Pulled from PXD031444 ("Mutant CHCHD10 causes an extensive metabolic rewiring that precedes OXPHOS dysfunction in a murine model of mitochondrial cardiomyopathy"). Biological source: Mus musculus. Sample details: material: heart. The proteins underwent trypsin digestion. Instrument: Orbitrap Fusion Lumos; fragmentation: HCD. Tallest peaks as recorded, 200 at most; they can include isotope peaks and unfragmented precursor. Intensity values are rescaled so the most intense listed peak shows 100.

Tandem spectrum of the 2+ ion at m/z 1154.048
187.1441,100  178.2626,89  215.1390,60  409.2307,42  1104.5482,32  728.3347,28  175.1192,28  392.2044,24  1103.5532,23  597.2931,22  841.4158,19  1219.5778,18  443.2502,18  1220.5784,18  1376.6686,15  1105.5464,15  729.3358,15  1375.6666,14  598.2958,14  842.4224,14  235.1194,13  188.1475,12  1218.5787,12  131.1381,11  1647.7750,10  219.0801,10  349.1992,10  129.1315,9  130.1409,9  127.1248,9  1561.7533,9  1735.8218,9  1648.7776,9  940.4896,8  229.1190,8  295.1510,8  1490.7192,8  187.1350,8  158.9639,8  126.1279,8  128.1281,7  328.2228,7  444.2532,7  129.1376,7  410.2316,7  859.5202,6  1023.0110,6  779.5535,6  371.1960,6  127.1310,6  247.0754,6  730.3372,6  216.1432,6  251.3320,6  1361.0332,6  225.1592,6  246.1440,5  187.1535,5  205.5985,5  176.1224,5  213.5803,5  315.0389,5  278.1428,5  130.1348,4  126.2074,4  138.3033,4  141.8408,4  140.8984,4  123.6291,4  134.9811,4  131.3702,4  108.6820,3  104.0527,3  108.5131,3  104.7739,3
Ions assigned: M immonium at 104.0527 | reporter at 126.1279 | reporter at 127.1248 | reporter at 127.1310 | reporter at 128.1281 | reporter at 129.1315 | reporter at 129.1376 | reporter at 130.1348 | reporter at 130.1409 | reporter at 131.1381 | y1 at 175.1192 | y1 isotope at 176.1224 | a2 at 187.1441 | a2 isotope at 188.1475 | b2 at 215.1390 | b2 isotope at 216.1432 | int MS at 219.0801 | int ID at 229.1190 | int PH at 235.1194 | int DM at 247.0754 | y2-NH3 at 295.1510 | b3 at 328.2228 | y3-NH3 at 392.2044 | y3 at 409.2307 | y3 isotope at 410.2316 | b4 at 443.2502 | b4 isotope at 444.2532 | y5 at 597.2931 | y5 isotope at 598.2958 | y6 at 728.3347 | y6 isotope at 729.3358 | y6 2nd isotope at 730.3372 | y7 at 841.4158 | y7 isotope at 842.4224 | y8 at 940.4896 | y9 at 1103.5532 | y10 at 1218.5787 | b15-H2O at 1561.7533
Suggested sequence: TIIDMSSANGVDYVIMGMPHR
Certainty: very strong
Modified residues: none
Chemical formula: C98H159N27O31S3
Monoisotopic mass: 2306.0857 Da
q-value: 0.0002
Protein: 2-oxoglutarate dehydrogenase complex component E1 (Ogdh, Q60597)
Residues: 292-312
Protein's organism: Mus musculus
Precursor neutral mass: 2306.081 Da
Order not fixed by the main ion series: T1-I2, M5-V11, G17-M18, P19-H20